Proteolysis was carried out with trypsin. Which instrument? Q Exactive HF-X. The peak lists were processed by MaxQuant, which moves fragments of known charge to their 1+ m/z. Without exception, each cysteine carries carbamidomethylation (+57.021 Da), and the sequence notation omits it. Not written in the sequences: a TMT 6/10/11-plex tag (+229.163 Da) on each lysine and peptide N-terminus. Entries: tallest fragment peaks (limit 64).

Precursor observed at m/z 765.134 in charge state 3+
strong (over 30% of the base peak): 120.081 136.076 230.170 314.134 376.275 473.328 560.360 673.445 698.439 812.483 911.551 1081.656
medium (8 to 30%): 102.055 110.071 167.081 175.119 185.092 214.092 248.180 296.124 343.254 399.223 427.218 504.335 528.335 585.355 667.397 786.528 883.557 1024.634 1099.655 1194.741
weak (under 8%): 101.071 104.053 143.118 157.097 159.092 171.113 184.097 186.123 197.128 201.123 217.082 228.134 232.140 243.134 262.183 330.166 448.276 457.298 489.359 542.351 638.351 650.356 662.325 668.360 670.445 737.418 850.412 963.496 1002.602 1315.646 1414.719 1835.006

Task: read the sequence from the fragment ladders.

With m/z 765.134 and charge 3+, the precursor has a neutral mass of 2292.380 Da.

The y series is read from the C-terminus and starts from water plus a proton (19.018):
y1 376.275: +357.257 = K(+229.16)
y2 473.328: +97.053 = P
y3 560.360: +87.032 = S
y4 673.445: +113.085 = L/I
y5 786.528: +113.083 = L/I
y7 1002.602: +216.074 = maybe D + T, or E + S; order not shown
y8 1099.655: +97.053 = P
Taking the last y ion from MH+ leaves 1193.73 = a gap (residues unknown)

b ions in order from the N-terminus, measured from a proton (1.007):
b1 343.254: +342.247 = L/I with the terminal +229.16
b2 457.298: +114.044 = N
b3 528.335: +71.037 = A
b4 585.355: +57.020 = G
b5 698.439: +113.084 = L/I
b6 812.483: +114.044 = N
b7 911.551: +99.068 = V
b8 1024.634: +113.083 = L/I
b9 1081.656: +57.022 = G
b10 1194.741: +113.085 = L/I

Result: LNAGLNVLGLP[216.074 Da]LLSPK, incomplete where a mass is shown. L is written for L/I.

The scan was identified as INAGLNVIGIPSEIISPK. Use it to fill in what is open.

216.074: SE, 216.075 by calculation
Calculated mass 2292.382 Da; observed 2292.380 Da.

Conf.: high, 99%
Fragment annotation:
| m/z | ion |
|---|---|
| 473.328 | y2 |
| 812.483 | b6 |
| 911.551 | b7 |
| 230.170 | intact tag |
| 560.360 | y3 |
| 376.275 | y1 |
| 1081.656 | b9 |
| 314.134 | PSE internal |
| 698.439 | b5 |
| 673.445 | y4 |
| 585.355 | b4 |
| 1099.655 | y8 |
| 296.124 | PSE-H2O internal |
| 427.218 | IPSE internal |
| 1024.634 | b8 |
| 1194.741 | b10 |
| 185.092 | PS internal |
| 528.335 | b3 |
| 343.254 | b1 |
| 786.528 | y5 |
| 167.081 | PS-H2O internal |
| 102.055 | imm. E |
| 883.557 | a7 |
| 228.134 | LN internal |
| 157.097 | PS-CO internal |
| 457.298 | b2 |
| 1002.602 | y7 |
| 670.445 | a5 |
| 330.166 | SEI internal |
| 217.082 | SE internal |
| 243.134 | EI internal |
| 201.123 | IS internal |
| 542.351 | y3-H2O |
| 143.118 | GL-CO internal |
| 171.113 | GL internal |